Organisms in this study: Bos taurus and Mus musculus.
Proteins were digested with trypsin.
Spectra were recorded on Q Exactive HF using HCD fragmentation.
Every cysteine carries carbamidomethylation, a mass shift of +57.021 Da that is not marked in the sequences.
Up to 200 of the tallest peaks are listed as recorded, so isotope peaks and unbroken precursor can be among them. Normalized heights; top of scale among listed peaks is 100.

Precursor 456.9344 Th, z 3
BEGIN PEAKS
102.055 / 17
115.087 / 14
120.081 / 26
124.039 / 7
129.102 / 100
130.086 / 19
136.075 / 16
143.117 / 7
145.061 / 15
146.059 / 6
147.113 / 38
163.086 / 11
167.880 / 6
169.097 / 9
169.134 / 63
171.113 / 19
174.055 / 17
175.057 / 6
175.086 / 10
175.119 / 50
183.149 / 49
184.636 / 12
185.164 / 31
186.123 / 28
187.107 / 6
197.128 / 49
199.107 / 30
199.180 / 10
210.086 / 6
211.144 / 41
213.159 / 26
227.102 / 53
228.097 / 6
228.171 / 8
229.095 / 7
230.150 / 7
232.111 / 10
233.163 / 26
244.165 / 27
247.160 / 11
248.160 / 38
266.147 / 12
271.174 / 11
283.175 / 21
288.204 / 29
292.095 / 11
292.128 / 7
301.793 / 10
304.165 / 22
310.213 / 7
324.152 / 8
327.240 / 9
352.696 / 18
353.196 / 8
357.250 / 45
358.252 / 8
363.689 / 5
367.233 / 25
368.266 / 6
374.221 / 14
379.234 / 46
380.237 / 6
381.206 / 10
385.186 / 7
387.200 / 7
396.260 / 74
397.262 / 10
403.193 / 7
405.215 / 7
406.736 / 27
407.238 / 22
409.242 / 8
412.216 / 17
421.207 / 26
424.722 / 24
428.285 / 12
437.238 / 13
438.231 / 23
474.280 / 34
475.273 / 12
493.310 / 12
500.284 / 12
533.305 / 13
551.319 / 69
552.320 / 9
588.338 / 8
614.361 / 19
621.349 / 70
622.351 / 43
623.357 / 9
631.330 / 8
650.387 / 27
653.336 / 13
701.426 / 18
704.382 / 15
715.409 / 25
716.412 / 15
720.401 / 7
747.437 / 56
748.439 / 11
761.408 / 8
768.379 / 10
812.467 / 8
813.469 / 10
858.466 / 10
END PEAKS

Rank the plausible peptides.
GKPLPEPVLW(kyn)TK, 90%

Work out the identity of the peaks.
| m/z | ion |
|---|---|
| 102.06 | imm(E) |
| 129.10 | y1-18 |
| 130.09 | y1-17 |
| 147.11 | y1 |
| 169.10 | b2-17 |
| 186.12 | b2 |
| 230.15 | y2-18 |
| 247.16 | b5^2 |
| 248.16 | y2 |
| 266.15 | b3-17 |
| 283.18 | b3 |
| 310.21 | int. PVL |
| 324.15 | int. PEP |
| 368.27 | a4 |
| 374.22 | y6^2 |
| 379.23 | b4-17 |
| 380.24 | b4-17 M+1 |
| 387.20 | int. LW(kyn)T-18 |
| 396.26 | b4 |
| 397.26 | b4 M+1 |
| 405.22 | int. LW(kyn)T |
| 421.21 | y3-17 |
| 437.24 | int. PLPE |
| 438.23 | y3 |
| 493.31 | b5 |
| 500.28 | int. PVLW(kyn) |
| 533.31 | y4-18 |
| 551.32 | y4 |
| 552.32 | y4 M+1 |
| 650.39 | y5 |
| 747.44 | y6 |
| 748.44 | y6 M+1 |
| 858.47 | y7-18 |